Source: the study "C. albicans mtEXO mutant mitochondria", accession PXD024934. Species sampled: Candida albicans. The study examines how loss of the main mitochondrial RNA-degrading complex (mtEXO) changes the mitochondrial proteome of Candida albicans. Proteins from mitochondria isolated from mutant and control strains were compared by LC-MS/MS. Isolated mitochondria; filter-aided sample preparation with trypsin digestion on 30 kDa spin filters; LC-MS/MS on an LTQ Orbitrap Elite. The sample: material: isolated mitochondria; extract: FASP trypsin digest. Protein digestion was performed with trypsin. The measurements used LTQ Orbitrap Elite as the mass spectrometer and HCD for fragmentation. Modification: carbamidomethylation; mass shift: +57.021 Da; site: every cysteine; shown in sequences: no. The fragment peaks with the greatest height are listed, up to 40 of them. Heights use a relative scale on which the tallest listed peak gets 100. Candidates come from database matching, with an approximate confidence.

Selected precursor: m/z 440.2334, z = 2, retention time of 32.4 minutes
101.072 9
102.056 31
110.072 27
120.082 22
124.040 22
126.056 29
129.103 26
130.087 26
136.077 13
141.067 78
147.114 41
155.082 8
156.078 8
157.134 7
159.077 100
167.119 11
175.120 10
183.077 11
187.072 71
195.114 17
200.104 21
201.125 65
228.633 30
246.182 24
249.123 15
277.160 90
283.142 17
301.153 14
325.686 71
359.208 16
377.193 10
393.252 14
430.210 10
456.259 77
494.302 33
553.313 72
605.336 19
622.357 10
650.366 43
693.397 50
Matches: {"GEAQTFVK": "confident"}
PTMs: none; Calculated monoisotopic mass: 878.4498 Da; Error: +2.8 ppm; Intensity explained: 40%; Bonds covered: 6 of 7; Taxon: Candida albicans; Measured neutral mass: 878.452 Da
Ions assigned:
101.072 9 imm. Q
102.056 31 imm. E
110.072 27 ?
120.082 22 imm. F
124.040 22 ?
126.056 29 ?
129.103 26 y1-H2O
130.087 26 y1-NH3
136.077 13 ?
141.067 78 ?
147.114 41 y1
155.082 8 ?
156.078 8 ?
157.134 7 ?
159.077 100 a2
167.119 11 ?
175.120 10 ?
183.077 11 ?
187.072 71 b2
195.114 17 ?
200.104 21 ?
201.125 65 ?
228.633 30 ?
246.182 24 y2
249.123 15 ?
277.160 90 ?
283.142 17 internal AQT-H2O
301.153 14 internal AQT
325.686 71 ?
359.208 16 ?
377.193 10 ?
393.252 14 y3
430.210 10 ?
456.259 77 ?
494.302 33 y4
553.313 72 ?
605.336 19 y5-NH3
622.357 10 y5
650.366 43 ?
693.397 50 y6